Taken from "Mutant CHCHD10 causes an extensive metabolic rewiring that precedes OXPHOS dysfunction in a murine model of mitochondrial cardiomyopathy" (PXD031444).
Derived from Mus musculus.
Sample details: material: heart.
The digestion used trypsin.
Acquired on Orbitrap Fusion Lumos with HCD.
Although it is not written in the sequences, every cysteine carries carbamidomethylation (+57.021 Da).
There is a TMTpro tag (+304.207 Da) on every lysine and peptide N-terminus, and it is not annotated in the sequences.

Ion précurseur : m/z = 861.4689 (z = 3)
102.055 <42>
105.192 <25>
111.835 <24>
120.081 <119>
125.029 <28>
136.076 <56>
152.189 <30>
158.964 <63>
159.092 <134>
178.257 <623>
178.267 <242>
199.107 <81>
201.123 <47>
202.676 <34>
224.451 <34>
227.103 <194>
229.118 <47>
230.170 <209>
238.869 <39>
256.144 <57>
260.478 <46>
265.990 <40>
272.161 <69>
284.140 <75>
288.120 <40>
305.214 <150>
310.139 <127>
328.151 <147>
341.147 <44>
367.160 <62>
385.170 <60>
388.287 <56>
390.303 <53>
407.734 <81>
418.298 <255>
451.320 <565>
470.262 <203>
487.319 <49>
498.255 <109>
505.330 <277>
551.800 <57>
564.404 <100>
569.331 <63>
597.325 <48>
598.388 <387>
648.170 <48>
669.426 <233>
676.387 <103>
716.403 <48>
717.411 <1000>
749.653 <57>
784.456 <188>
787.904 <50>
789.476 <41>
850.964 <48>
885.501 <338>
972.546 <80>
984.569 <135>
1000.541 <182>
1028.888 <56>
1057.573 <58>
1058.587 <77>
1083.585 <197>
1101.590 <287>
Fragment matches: immonium E = 102.055; immonium F = 120.081; immonium W = 159.092; internal-TP = 199.107; internal-VT = 201.123; internal-PE = 227.103; internal-PW-CO = 256.144; internal-TGL = 272.161; internal-PW = 284.140; internal-ETG = 288.120; tag ion = 305.214; internal-PDP = 310.139; internal-TPE = 328.151; internal-PETG = 385.170; a1 = 390.303; b1 = 418.298; y1 = 451.320; b2-H2O = 487.319; internal-PETGL = 498.255; b2 = 505.330; y8-NH3(2+) = 569.331; internal-PETGLV = 597.325; y2 = 598.388; y3 = 669.426; b4 = 717.411; y4 = 784.456; y5 = 885.501; a6 = 972.546; y6 = 984.569; b6 = 1000.541; b7-H2O = 1083.585; b7 = 1101.590
Suggested sequence: LSPDPWTPETGLVTDAFK
Certainty: secure, 99%
Other contenders: none
Formula: C107[13C]14H186N22[15N]4O35
Calculated monoisotopic mass: 2581.3925 Da
Precursor error: -3.0 ppm
Bond coverage: 11 of 17
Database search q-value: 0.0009
Protein: Fatty acid CoA ligase Acsl3 (Acsl3, Q9CZW4)
Taxon: Mus musculus
Residues the ladder does not order: P3-D4, P5-W6, P8-L12